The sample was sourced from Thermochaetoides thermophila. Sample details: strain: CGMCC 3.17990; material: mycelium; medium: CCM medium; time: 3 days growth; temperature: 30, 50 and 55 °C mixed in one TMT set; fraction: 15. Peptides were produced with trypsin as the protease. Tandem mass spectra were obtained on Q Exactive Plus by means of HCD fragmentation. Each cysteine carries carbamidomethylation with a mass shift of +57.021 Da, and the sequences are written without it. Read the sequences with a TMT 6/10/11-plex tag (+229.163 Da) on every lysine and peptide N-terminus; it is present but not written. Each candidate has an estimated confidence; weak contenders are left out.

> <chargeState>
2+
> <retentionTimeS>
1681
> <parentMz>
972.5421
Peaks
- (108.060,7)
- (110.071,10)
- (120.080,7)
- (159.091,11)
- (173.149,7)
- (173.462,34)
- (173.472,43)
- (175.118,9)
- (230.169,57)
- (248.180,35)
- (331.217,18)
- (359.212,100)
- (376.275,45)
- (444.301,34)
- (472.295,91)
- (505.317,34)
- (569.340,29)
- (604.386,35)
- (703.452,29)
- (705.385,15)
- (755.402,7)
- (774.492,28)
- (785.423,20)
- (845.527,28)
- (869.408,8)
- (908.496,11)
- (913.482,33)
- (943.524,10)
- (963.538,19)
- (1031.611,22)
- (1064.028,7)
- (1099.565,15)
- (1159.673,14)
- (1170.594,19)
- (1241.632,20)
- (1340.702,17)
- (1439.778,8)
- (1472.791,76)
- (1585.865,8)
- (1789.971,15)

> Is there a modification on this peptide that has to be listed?
No.

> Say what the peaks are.
376.28 y1
505.32 y2
604.39 y3
703.45 y4
774.49 y5
845.53 y6
1031.61 y7
1159.67 y8
1472.79 y11
1585.87 y12
359.21 b1
472.30 b2
785.42 b5
913.48 b6
1099.57 b7
1170.59 b8
1241.63 b9
1340.70 b10
1439.78 b11
331.22 a1
444.30 a2
963.54 parent-H2O++
159.09 W immonium
230.17 intact tag

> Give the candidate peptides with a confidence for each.
EIPSEQWAAVVEK
Reliability: 0.99